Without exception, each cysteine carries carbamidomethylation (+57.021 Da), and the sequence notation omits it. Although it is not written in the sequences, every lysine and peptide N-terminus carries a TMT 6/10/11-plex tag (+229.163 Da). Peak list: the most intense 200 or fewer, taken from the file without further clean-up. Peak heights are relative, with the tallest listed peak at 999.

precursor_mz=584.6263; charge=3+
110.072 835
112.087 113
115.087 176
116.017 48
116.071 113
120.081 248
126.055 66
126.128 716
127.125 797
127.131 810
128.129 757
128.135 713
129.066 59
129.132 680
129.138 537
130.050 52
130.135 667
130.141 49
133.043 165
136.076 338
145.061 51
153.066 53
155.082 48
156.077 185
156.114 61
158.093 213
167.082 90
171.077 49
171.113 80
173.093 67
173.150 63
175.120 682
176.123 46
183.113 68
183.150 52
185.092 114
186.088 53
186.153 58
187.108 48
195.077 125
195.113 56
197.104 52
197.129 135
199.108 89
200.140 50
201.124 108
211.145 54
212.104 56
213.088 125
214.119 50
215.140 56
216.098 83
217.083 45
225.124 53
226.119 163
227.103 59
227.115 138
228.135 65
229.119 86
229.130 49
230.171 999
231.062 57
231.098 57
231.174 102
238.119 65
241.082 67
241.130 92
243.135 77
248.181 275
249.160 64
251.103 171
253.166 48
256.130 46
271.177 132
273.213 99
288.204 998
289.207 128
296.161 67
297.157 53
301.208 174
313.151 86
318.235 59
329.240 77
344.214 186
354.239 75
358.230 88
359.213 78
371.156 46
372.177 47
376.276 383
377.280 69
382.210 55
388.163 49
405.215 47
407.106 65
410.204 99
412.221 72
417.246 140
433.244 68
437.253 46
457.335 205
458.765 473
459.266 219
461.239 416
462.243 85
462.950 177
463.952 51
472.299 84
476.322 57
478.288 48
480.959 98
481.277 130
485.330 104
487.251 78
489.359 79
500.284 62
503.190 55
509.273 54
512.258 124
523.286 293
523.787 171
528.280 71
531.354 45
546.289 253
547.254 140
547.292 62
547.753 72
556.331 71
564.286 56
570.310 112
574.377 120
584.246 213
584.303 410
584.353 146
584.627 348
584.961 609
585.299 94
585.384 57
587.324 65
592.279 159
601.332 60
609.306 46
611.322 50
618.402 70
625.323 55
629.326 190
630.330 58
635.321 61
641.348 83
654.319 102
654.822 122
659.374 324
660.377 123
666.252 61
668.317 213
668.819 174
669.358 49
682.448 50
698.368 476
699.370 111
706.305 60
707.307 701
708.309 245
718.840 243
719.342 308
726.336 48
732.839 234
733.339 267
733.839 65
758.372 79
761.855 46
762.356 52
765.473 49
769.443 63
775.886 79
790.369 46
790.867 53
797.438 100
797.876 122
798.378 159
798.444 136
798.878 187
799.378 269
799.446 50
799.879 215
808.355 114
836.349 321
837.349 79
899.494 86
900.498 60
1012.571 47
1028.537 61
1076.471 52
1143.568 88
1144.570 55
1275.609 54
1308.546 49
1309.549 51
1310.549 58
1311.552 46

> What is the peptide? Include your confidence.
1. ACMN[Deamidated]ETRIEELR: confident

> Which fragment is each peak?
y1 at 175.120, y2 at 288.204, y3 at 417.246, y4 at 546.289, y5 at 659.374, y7²⁺ at 458.765, y8²⁺ at 523.286, y11²⁺ at 726.336, b1 at 301.208, b2 at 461.239, b3 at 592.279, b4 at 707.307, b5 at 836.349, b7²⁺ at 547.254, b9²⁺ at 668.317, b10²⁺ at 732.839, y1-NH3 at 158.093, y2-NH3 at 271.177, y4-H2O at 528.280, y6-NH3 at 798.444, y7-NH3 at 899.494, y8-NH3 at 1028.537, y9-NH3 at 1143.568, b7-NH3 at 1076.471, a1 at 273.213, a2 at 433.244, a3 at 564.286, a5 at 808.355, parent³⁺ at 584.627, IEE internal at 372.177, CMN[Deamidated] internal at 407.106, ETRI internal at 500.284, imm R-NH3 at 112.087, imm C(cam) at 133.043, cleaved tag at 230.171, tag reporter at 126.128, tag reporter at 127.125, tag reporter at 127.131, tag reporter at 128.129, tag reporter at 128.135, tag reporter at 129.132, tag reporter at 129.138, tag reporter at 130.135, tag reporter at 130.141, y1 iso1 at 176.123, cleaved tag iso1 at 231.174, y2 iso1 at 289.207, y7²⁺ iso1 at 459.266, b2 iso1 at 462.243, y8²⁺ iso1 at 523.787, y4 iso1 at 547.292, b7²⁺ iso1 at 547.753, parent³⁺ iso1 at 584.961, parent³⁺ iso2 at 585.299, y5 iso1 at 660.377, b9²⁺ iso1 at 668.819, b4 iso1 at 708.309, b10²⁺ iso1 at 733.339, b10²⁺ iso2 at 733.839, y6-NH3 iso1 at 799.446, b5 iso1 at 837.349, y7-NH3 iso1 at 900.498, y9-NH3 iso1 at 1144.570

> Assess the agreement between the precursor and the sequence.
m/z (calc) = 584.6254; error = +1.5 ppm.

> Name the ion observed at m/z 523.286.
The ion y8²⁺ accounts for m/z 523.286: the last 8 residues (ETRIEELR), charge 2+.

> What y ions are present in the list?
y1, y2, y3, y4, y5, y7, y8 and y11.

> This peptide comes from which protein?
Endothelin-converting enzyme 1 (Ece1, Q4PZA2), residues 183 to 194.